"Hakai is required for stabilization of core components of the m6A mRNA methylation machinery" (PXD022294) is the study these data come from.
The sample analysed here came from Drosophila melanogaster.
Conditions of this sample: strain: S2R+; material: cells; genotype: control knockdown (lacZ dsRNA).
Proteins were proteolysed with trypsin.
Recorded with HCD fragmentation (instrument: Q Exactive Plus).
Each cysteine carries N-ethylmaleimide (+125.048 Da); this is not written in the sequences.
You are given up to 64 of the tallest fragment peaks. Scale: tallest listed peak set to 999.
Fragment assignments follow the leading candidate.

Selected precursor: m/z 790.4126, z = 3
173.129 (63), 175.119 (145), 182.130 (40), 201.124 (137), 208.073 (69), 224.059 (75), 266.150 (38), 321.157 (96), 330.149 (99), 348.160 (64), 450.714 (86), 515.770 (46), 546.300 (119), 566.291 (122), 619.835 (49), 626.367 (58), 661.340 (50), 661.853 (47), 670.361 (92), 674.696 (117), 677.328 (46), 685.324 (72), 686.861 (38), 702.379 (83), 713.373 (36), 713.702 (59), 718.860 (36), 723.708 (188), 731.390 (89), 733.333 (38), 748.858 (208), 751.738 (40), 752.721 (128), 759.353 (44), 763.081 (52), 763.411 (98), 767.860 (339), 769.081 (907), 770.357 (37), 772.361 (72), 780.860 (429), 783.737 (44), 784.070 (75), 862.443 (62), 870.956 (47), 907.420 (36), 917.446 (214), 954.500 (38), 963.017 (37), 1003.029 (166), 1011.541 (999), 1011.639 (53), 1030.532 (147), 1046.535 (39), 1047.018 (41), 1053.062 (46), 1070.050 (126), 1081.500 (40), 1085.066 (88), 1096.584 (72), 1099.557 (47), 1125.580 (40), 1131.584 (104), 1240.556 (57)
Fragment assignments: {"175.119": "y1", "546.300": "y4", "917.446": "y7", "1030.532": "y8", "515.770": "y8^2", "1131.584": "y9", "566.291": "y9^2", "686.861": "y11^2", "870.956": "y14^2", "963.017": "y16^2", "1011.541": "y17^2", "674.696": "y17^3", "1085.066": "y18^2", "723.708": "y18^3", "752.721": "y19^3", "201.124": "b2", "348.160": "b3", "1125.580": "b10", "619.835": "b11^2", "670.361": "b12^2", "772.361": "y6-NH3", "450.714": "y7-NH3^2", "862.443": "y14-NH3^2", "954.500": "y16-NH3^2", "1003.029": "y17-NH3^2", "1053.062": "y18-CH4SO^2", "330.149": "b3-H2O", "661.853": "b12-NH3^2", "173.129": "a2", "769.081": "precursor-CH4SO^3"}
Proposed peptide: LSM[Oxidation]PALRPDQITLQQDKNER, 99%
Elemental formula: C99H169N31O34S; Mass error: -0.4 ppm; Explained intensity: 62%; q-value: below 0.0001; Taxon: Drosophila melanogaster; Order not fixed by the main ion series: A5-L6, R7-D9, Q14-D16, K17-E19